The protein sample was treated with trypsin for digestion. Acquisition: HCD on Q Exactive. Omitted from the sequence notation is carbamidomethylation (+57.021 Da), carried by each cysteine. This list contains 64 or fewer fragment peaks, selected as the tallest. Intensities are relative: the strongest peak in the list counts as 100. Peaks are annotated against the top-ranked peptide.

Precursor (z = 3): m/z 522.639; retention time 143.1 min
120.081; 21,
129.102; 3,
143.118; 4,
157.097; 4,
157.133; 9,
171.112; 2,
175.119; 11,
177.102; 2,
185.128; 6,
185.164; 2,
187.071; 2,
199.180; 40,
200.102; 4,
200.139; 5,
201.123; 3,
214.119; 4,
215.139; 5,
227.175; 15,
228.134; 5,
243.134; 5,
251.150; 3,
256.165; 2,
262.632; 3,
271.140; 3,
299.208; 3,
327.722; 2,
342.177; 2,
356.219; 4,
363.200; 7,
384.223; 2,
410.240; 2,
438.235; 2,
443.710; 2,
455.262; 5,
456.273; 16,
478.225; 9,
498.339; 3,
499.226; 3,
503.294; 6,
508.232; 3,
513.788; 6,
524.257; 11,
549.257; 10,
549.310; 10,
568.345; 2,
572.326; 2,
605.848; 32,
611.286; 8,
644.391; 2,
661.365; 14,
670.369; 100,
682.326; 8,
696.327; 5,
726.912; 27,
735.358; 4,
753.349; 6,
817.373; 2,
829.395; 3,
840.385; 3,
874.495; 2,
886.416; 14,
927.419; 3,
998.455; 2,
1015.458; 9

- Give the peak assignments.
  175.119 (y1) | 498.339 (y4) | 327.722 (y5++) | 456.273 (y7++) | 513.788 (y8++) | 549.310 (y9++) | 605.848 (y10++) | 670.369 (y11++) | 726.912 (y12++) | 227.175 (b2) | 356.219 (b3) | 661.365 (y11-H2O++) | 199.180 (a2) | 157.133 (internal LA-CO) | 185.128 (internal LA) | 187.071 (internal AD) | 215.139 (internal LE-CO) | 243.134 (internal LE)

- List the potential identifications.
  LLELADQERPLLR
Chance of being right: 99%
Alternative assignments: none found
Looks chimeric with: VGGLNLEGFASPHDR (3+), giving 157.097 (b2) | 214.119 (b3) | 524.257 (y4) | 611.286 (y5) | 682.326 (y6) | 829.395 (y7) | 886.416 (y8) | 1015.458 (y9)